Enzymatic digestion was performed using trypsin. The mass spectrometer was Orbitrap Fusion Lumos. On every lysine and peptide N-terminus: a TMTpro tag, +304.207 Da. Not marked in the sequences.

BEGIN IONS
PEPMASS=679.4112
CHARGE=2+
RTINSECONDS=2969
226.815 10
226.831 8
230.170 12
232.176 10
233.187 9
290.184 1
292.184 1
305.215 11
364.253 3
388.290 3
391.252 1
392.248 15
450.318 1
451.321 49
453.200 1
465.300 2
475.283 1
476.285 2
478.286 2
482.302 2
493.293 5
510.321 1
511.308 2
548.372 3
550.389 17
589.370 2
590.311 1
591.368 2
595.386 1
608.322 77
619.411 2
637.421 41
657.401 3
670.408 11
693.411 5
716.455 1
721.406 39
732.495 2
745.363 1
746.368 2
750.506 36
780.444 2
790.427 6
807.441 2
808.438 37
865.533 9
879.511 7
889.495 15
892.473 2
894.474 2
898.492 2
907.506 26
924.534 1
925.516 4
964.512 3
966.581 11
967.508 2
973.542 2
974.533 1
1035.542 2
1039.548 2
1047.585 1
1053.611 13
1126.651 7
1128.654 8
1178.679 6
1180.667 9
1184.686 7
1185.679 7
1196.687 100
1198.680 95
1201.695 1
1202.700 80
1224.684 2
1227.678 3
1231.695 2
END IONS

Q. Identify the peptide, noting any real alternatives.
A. STDISVK (high, 99%)

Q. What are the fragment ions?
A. b3 at 608.322, y1 at 451.321, y3 at 637.421, b4 at 721.406, b5 at 808.438, y4 at 750.506, b6 at 907.506, y2 at 550.389, b6-H2O at 889.495, b1 at 392.248, precursor-H2O^2 at 670.408, y6 at 966.581, whole tag at 305.215, y5 at 865.533, a6 at 879.511, b5-H2O at 790.427, a4 at 693.411, b2 at 493.293, a1 at 364.253, a5 at 780.444, y3-H2O at 619.411, y4-H2O at 732.495, a2 at 465.300, b3-H2O at 590.311, b2-H2O at 475.283

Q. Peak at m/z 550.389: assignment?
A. What appears at m/z 550.389 is y2, namely the last 2 residues (VK), charge 1+.